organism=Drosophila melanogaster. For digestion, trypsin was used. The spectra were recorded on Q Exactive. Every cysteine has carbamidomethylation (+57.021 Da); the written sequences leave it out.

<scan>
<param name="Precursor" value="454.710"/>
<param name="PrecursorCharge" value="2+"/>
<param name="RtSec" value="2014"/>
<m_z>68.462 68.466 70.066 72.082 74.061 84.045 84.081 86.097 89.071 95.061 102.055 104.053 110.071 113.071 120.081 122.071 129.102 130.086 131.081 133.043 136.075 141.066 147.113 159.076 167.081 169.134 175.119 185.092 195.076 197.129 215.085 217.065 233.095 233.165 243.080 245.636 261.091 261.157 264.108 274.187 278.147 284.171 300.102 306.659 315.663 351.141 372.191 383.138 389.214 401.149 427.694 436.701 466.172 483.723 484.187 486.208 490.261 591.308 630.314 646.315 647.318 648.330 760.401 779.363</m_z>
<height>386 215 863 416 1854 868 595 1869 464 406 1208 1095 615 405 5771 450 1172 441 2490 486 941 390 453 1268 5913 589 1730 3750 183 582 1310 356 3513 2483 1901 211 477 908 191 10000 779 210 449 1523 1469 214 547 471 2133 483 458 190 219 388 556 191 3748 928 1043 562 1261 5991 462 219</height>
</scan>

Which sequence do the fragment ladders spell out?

Precursor record: m/z 454.710 | charge 2+ | neutral mass 907.405 Da.

y ladder from the C-terminus, baseline water + proton = 19.018:
y1 175.119: +156.101 = R
y2 274.187: +99.068 = V
y3 389.214: +115.027 = D
y4 490.261: +101.047 = T
y5 591.308: +101.047 = T
y6 648.330: +57.022 = G
y7 779.363: +131.033 = M
The whole peptide (MH+) lies 129.05 above the last y ion, matching E

The peptide assignment is EMGTTDVR, for which the calculated mass is 907.407 Da.

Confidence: 0.99
Peaks accounted for: immonium V at 72.08, immonium T at 74.06, immonium E-H2O at 84.05, a1 at 102.06, immonium M at 104.05, GT-CO internal at 131.08, GT-H2O internal at 141.07, GT internal at 159.08, y1 at 175.12, a2 at 233.10, b2-H2O at 243.08, y4²⁺ at 245.64, b2 at 261.09, y2 at 274.19, b3-H2O at 300.10, y6-H2O²⁺ at 315.66, y3-NH3 at 372.19, y3 at 389.21, b4-H2O at 401.15, y4 at 490.26, y5 at 591.31, y6-H2O at 630.31, y6 at 648.33, y7 at 779.36